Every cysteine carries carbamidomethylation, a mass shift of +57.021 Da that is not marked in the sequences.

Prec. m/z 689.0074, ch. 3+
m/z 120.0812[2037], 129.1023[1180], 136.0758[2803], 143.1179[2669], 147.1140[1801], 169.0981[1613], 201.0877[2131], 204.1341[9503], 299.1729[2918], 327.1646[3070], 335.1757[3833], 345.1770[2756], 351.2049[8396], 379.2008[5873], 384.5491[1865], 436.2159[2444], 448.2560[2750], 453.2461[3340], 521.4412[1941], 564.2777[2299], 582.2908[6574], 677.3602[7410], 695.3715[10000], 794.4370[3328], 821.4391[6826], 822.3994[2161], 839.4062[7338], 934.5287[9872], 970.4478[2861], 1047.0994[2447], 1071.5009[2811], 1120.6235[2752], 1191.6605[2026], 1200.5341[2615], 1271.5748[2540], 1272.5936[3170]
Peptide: EPAVGQIVAETMNNYLMGK
ID confidence: 99%
Modifications: none
Elemental formula: C89H145N23O29S2
Calculated monoisotopic mass: 2064.0020 Da
Error: -0.8 ppm
Matched intensity: 63%
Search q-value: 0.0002
Source protein: MKI67 FHA domain-interacting nucleolar phosphoprotein (LOC113500530, A0A7E5WAD3)
Protein positions: 117-135
Organism: Trichoplusia ni
Measured neutral mass: 2064.000 Da
Stretches of unproven order: E1-Q6, N13-Y15
Identified fragments: 695.3715 b7; 204.1341 y2; 677.3602 b7-H2O; 839.4062 y7; 582.2908 b6; 379.2008 b4-H2O; 335.1757 y3; 453.2461 int(PAVGQ); 794.4370 b8; 299.1729 int(GQI); 970.4478 y8; 1071.5009 y9; 136.0758 imm. Y; 448.2560 y4; 1200.5341 y10; 1271.5748 y11; 436.2159 b5-H2O; 564.2777 b6-H2O; 201.0877 int(AE); 147.1140 y1; 169.0981 int(PA); 129.1023 y1-H2O

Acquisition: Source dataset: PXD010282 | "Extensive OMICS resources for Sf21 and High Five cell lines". Organisms in this study: Spodoptera frugiperda and Trichoplusia ni. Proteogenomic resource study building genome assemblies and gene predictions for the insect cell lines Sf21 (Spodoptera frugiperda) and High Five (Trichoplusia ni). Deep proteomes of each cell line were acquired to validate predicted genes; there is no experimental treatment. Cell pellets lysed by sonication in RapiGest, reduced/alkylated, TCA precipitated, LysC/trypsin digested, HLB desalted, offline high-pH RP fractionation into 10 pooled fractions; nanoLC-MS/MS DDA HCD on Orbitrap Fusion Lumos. Sample conditions: strain: High Five; material: cells; extract: tryptic peptides, high pH reversed-phase prefractionated; method: MaxQuant Andromeda peak list, HCD FTMS. Proteolysis: trypsin. Processing: isotope clusters collapsed and converted to charge 1; other peaks left as measured.